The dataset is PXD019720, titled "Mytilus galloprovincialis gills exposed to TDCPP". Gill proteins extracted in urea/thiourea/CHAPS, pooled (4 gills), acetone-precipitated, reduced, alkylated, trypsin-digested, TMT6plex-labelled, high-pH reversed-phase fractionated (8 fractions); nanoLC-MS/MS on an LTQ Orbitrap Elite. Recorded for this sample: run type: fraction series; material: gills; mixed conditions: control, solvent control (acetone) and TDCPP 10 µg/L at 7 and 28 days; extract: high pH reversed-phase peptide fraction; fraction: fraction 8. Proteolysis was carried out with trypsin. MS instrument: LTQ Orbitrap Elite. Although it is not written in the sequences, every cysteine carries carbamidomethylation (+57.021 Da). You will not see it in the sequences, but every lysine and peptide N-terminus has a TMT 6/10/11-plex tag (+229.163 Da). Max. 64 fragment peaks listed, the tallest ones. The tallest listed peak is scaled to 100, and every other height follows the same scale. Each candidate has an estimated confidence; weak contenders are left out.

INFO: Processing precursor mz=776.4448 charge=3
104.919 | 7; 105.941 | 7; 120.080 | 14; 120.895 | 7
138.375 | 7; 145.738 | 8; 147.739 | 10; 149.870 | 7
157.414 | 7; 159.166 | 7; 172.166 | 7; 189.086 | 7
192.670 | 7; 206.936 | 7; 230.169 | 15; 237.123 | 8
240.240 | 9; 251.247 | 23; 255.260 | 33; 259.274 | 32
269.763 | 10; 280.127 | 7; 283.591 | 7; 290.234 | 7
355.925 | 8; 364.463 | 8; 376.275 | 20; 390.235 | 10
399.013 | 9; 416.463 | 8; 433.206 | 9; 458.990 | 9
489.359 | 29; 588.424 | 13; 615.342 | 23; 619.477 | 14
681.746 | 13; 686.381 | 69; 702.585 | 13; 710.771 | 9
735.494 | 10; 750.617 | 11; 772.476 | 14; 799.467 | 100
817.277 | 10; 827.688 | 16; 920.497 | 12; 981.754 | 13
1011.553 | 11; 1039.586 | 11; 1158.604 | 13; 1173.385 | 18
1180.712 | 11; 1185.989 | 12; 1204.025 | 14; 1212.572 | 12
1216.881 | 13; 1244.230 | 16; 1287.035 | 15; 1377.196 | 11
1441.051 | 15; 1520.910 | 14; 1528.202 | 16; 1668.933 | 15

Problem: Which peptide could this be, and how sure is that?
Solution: AWQALPDFGITYFVIK
Posterior probability: 0.99
Close rivals: none

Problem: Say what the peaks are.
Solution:
imm F: 120.080
tag ion: 230.169
y1: 376.275
int DFGI: 433.206
y2: 489.359
y3: 588.424
b3: 615.342
b4: 686.381
y4: 735.494
b5: 799.467
b7: 1011.553
b8: 1158.604

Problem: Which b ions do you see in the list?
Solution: b3, b4, b5, b7 and b8.

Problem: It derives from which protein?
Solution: Kindlin 2 (MGAL_10B024058, A0A8B6HSW4), residues 455 to 470; the same sequence is also encoded elsewhere (other genes: 1).

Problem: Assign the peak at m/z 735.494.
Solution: m/z 735.494 is assigned as y4, that is, the last 4 residues (FVIK), charge 1+.